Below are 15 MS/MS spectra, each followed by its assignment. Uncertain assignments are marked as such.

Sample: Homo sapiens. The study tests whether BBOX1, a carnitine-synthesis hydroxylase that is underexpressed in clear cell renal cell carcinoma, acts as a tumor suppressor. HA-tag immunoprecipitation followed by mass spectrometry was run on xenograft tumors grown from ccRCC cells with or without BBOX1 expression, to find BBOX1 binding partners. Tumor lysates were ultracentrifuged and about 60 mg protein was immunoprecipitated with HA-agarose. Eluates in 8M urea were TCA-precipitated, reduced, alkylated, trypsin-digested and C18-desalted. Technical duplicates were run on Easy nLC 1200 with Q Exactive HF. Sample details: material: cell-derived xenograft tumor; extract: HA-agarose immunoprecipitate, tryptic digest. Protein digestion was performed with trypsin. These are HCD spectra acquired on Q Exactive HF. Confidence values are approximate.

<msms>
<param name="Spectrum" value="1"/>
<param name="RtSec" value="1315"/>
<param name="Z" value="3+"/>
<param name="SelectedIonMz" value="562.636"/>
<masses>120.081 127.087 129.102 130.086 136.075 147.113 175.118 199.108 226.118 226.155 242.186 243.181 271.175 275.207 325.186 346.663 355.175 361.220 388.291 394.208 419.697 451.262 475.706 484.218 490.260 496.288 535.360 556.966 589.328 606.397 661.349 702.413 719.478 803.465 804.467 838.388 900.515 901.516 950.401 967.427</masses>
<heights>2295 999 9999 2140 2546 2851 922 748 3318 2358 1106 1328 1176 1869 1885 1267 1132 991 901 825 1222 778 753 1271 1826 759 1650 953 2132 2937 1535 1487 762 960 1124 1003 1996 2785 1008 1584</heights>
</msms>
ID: KVESLQEEIAFLKK with an aluminium ion in place of three protons (+23.958 Da); the site is not settled (high, 90%)
Taxon: Homo sapiens
Peak assignments:
- 120.081: imm F
- 129.102: y1-H2O
- 130.086: y1-NH3
- 147.113: y1
- 275.207: y2
- 346.663: b6-NH3^2
- 355.175: b6^2
- 388.291: y3
- 419.697: b7^2
- 475.706: b8-NH3^2
- 484.218: b8^2
- 535.360: y4
- 556.966: precursor-NH3^3
- 606.397: y5
- 719.478: y6
- 838.388: b7
- 950.401: b8-NH3
- 967.427: b8

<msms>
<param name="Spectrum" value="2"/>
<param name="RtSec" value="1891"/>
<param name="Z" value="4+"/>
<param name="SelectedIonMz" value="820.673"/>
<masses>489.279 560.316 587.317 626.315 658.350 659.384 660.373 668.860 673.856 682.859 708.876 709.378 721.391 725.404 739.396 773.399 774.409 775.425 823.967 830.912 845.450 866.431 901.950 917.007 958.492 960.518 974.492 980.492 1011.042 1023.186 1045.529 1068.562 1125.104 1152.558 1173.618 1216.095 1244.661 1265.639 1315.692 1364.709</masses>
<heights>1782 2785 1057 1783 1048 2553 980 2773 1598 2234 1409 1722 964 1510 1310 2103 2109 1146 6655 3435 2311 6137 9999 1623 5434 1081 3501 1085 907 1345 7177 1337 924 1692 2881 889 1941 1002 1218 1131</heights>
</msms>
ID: unknown

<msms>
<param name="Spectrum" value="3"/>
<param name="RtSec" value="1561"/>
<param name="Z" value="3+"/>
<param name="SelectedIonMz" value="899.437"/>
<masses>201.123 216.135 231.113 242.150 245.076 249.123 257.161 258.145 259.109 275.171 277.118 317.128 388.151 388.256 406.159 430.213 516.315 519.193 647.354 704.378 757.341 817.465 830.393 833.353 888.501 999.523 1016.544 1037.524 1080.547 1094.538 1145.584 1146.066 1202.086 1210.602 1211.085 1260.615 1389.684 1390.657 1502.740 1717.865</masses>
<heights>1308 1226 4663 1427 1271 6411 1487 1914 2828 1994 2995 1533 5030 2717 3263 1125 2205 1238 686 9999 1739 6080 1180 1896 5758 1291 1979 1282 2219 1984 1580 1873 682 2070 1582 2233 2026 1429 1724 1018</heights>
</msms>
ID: EFEMSGLQSK[Carbamidomethyl]IEDEQALGMQLQK (very low, 30%); else none of these (moderate, 70%)
Peak assignments:
- 242.150: internal LQ
- 245.076: internal ED
- 249.123: a2
- 257.161: y2-H2O
- 258.145: y2-NH3
- 259.109: b2-H2O
- 275.171: y2
- 277.118: b2
- 317.128: internal GMQ
- 388.151: b3-H2O
- 388.256: y3
- 406.159: b3
- 430.213: internal LGMQ
- 516.315: y4
- 519.193: b4-H2O
- 647.354: y5
- 704.378: y6
- 817.465: y7
- 888.501: y8
- 999.523: y9-NH3
- 1016.544: y9
- 1080.547: y19^2
- 1145.584: y10
- 1146.066: y20^2
- 1202.086: y21-NH3^2
- 1210.602: y21^2
- 1260.615: y11
- 1389.684: y12
- 1502.740: y13

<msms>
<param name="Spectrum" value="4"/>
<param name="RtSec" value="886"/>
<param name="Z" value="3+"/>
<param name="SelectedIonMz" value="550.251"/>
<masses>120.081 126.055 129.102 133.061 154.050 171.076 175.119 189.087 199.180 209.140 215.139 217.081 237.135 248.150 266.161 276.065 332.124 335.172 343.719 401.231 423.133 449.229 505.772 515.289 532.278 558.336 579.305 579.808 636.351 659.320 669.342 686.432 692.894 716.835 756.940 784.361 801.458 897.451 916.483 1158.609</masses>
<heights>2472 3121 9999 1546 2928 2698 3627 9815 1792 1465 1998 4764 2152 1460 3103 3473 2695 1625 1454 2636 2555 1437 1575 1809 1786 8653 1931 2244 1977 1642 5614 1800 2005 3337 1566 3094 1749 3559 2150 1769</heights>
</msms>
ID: SEDC[Carbamidomethyl]FILDHGKDGK[Formyl] (low, 45%); else SEDC[Carbamidomethyl]FILDHGK[Formyl]DGK (low, 40%); else none of these (very low, 15%)
The fragments leave the site open.
Peak assignments (best match):
- 120.081: imm F
- 189.087: a2
- 217.081: b2
- 335.172: y6^2
- 423.133: internal DC[Carbamidomethyl]F
- 449.229: y8^2
- 505.772: y9^2
- 532.278: y5
- 579.305: y10^2
- 579.808: y10^2 isotope
- 659.320: y11^2
- 669.342: y6
- 716.835: y12^2
- 784.361: y7
- 897.451: y8

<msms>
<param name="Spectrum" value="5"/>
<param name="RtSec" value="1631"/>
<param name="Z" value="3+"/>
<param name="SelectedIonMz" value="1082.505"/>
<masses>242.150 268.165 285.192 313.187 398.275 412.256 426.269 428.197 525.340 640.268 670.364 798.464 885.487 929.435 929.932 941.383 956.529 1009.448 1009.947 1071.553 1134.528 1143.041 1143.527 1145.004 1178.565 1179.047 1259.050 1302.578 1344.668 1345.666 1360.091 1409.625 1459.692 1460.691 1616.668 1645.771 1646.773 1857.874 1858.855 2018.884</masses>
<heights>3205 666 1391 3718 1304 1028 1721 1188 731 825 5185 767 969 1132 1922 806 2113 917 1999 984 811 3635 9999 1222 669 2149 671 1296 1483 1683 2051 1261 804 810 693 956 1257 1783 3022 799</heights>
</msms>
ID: no reliable match

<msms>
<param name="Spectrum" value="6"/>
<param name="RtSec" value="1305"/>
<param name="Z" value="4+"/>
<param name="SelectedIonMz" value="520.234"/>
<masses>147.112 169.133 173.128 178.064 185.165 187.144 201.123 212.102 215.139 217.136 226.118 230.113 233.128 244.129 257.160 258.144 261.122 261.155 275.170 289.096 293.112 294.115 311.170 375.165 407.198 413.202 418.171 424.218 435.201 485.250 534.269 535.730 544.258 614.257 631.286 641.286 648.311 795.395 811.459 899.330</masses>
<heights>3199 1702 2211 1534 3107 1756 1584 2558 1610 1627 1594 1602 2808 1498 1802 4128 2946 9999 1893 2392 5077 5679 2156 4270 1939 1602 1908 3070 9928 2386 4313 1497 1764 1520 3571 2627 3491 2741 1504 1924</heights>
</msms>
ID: QTVTGGDSEIVDGFNVC[Carbamidomethyl]QK with an aluminium ion in place of three protons (+23.958 Da) (unlocalised) (low, 40%); else none of these (low, 60%)
Peak assignments:
- 147.112: y1
- 173.128: internal TV-CO
- 201.123: internal TV
- 212.102: b2-H2O
- 230.113: b2
- 257.160: y2-H2O
- 258.144: y2-NH3
- 275.170: y2
- 289.096: internal C[Carbamidomethyl]Q
- 311.170: b3-H2O
- 413.202: b4-NH3
- 418.171: y3-NH3
- 435.201: y3
- 534.269: y4
- 631.286: y5-NH3
- 641.286: b7-H2O
- 648.311: y5
- 899.330: b9

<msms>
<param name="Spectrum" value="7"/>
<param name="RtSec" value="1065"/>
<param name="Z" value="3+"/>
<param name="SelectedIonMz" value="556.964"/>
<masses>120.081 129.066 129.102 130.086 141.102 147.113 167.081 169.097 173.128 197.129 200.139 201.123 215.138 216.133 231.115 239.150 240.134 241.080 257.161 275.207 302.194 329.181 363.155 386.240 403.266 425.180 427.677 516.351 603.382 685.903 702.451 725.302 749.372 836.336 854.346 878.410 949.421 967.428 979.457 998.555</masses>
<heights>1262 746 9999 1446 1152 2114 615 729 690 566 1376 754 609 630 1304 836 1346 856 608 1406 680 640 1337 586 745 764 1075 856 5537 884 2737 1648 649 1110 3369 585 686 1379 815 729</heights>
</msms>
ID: SKQLEDELVSLQKK, carrying an aluminium ion in place of three protons (+23.958 Da) at an undetermined site (high, 90%)
Taxon: Homo sapiens
Peak assignments:
- 129.102: y1-H2O
- 130.086: y1-NH3
- 147.113: y1
- 173.128: internal SL-CO
- 201.123: internal SL
- 216.133: b2
- 257.161: internal KQ
- 275.207: y2
- 302.194: y5^2
- 329.181: internal SLQ
- 363.155: b6^2
- 386.240: y3-NH3
- 403.266: y3
- 427.677: b7^2
- 516.351: y4
- 603.382: y5
- 702.451: y6
- 725.302: b6
- 836.336: b7-H2O
- 854.346: b7
- 949.421: b8-H2O
- 967.428: b8

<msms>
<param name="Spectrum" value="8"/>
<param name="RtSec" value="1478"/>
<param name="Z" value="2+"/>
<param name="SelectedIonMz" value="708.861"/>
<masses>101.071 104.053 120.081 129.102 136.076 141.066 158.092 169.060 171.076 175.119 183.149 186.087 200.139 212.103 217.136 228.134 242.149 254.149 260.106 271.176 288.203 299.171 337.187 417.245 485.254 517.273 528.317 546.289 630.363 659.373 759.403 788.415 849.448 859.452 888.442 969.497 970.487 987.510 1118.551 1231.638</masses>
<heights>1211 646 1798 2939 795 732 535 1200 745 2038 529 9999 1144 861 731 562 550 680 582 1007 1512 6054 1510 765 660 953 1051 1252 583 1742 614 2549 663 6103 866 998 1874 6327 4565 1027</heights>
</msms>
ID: ANLMQAEVE[Methyl]ELR (very low, 30%); else ANLMQAE[Methyl]VEELR (very low, 20%); else none of these (low, 50%)
The fragments leave the site open.
Peak assignments (best match):
- 101.071: imm Q
- 104.053: imm M
- 158.092: a2
- 169.060: b2-NH3
- 175.119: y1
- 186.087: b2
- 200.139: internal NL-CO
- 228.134: internal NL
- 260.106: internal MQ
- 271.176: a3
- 288.203: y2
- 299.171: b3
- 417.245: y3
- 485.254: y8-H2O^2
- 659.373: y5
- 788.415: y6
- 859.452: y7
- 969.497: y8-H2O
- 970.487: y8-NH3
- 987.510: y8
- 1118.551: y9
- 1231.638: y10

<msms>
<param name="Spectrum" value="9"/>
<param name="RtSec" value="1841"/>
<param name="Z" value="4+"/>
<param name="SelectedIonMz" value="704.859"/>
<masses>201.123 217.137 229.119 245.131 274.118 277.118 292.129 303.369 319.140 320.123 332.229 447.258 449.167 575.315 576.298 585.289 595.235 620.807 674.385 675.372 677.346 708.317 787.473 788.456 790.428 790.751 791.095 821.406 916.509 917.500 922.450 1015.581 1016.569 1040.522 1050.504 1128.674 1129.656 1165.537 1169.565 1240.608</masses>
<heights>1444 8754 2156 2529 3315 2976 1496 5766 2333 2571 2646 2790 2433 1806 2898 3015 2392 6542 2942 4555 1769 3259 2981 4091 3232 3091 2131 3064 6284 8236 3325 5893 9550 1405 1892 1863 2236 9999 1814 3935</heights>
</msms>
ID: none found

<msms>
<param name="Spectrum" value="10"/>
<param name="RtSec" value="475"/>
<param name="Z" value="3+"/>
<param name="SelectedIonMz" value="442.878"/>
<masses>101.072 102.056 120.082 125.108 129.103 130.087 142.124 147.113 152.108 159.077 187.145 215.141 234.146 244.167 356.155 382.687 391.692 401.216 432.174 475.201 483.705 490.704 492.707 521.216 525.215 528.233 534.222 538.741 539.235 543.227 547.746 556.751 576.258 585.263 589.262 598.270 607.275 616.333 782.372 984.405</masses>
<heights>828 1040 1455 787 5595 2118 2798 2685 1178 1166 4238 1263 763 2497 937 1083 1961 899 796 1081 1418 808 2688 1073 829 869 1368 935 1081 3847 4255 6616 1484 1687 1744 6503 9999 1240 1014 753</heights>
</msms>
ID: no peptide assigned

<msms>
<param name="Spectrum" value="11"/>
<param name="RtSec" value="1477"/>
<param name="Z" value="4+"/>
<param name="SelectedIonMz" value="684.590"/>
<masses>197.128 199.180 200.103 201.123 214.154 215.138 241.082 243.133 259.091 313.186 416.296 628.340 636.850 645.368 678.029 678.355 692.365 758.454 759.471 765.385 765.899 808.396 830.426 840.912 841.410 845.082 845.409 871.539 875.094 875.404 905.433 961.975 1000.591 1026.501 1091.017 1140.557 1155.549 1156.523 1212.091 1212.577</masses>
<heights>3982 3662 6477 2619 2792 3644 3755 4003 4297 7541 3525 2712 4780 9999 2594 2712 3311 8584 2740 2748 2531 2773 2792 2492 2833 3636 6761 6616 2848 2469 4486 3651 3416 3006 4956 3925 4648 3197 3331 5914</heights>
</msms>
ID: not identified

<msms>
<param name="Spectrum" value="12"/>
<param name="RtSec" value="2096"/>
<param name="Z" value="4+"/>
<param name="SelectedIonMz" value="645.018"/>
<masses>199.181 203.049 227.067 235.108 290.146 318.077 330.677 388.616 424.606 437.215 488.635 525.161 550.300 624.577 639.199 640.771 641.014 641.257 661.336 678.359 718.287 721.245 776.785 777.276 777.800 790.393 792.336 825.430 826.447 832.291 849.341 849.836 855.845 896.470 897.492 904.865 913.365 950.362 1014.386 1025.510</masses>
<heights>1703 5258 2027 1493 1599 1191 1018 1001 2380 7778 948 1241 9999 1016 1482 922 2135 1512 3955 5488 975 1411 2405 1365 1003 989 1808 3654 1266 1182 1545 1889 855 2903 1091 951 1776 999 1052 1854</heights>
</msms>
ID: C[Carbamidomethyl]DFT[Phospho]EDQTAEFKEAFQLFDR (low, 45%); else C[Carbamidomethyl]DFTEDQT[Phospho]AEFKEAFQLFDR (low, 40%); else none of these (very low, 15%)
The fragments leave the site open.
Taxon: Homo sapiens
Peak assignments (best match):
- 290.146: y2
- 330.677: y5-H2O^2
- 437.215: y3
- 550.300: y4
- 640.771: precursor-NH3^4
- 661.336: y5-NH3
- 678.359: y5
- 776.785: b12^2
- 825.430: y6
- 896.470: y7
- 950.362: b15^2
- 1014.386: b16^2
- 1025.510: y8

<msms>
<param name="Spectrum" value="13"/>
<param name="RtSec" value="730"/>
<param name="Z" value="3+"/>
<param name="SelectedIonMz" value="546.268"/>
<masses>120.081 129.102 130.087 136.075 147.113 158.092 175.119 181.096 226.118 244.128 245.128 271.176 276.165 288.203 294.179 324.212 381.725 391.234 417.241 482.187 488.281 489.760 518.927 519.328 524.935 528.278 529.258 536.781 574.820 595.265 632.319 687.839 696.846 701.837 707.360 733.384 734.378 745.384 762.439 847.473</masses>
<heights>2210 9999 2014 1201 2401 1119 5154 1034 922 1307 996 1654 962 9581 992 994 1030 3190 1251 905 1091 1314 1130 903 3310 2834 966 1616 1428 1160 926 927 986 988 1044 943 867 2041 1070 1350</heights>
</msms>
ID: not identified

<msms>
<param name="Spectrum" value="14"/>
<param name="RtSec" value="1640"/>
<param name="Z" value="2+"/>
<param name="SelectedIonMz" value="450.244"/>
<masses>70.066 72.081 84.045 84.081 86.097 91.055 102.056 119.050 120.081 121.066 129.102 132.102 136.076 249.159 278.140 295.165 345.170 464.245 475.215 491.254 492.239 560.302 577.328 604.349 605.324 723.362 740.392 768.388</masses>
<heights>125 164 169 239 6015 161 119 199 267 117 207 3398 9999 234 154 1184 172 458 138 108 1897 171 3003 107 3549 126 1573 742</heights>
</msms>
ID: RMGFLYL (high, 90%)
Elemental formula: C43H66N10O9S; Taxon: Homo sapiens
Peak assignments:
- 86.097: imm L/I
- 120.081: imm F
- 132.102: y1
- 136.076: imm Y
- 295.165: y2
- 345.170: b3
- 464.245: a4
- 475.215: b4-NH3
- 492.239: b4
- 577.328: a5
- 605.324: b5
- 740.392: a6
- 768.388: b6

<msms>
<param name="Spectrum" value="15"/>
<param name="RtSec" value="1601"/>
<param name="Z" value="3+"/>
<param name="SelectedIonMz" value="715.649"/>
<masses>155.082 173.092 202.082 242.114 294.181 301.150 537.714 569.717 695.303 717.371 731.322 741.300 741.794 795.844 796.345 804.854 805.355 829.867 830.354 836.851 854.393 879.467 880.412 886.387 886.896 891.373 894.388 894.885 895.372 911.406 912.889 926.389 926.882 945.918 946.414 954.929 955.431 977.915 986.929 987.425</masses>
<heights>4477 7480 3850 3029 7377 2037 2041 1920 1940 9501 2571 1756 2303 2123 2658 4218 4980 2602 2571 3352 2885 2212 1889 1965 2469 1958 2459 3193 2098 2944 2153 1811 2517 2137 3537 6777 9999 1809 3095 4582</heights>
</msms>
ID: ATSNVFAM[Oxidation]FDQSQIQEFK, carrying a potassium ion in place of a proton (+37.956 Da) at an undetermined site (very low, 35%); else none of these (moderate, 65%)
Peak assignments:
- 155.082: b2-H2O
- 173.092: b2
- 242.114: b3-H2O
- 294.181: y2
- 301.150: internal SNV
- 804.854: y13-CH4SO^2
- 805.355: y13-CH4SO^2 isotope
- 836.851: y13^2
- 854.393: y14-CH4SO^2
- 879.467: y7
- 886.387: y14^2
- 886.896: y14^2 isotope
- 954.929: y16-CH4SO^2
- 955.431: y16-CH4SO^2 isotope
- 977.915: y16-H2O^2
- 986.929: y16^2
- 987.425: y16^2 isotope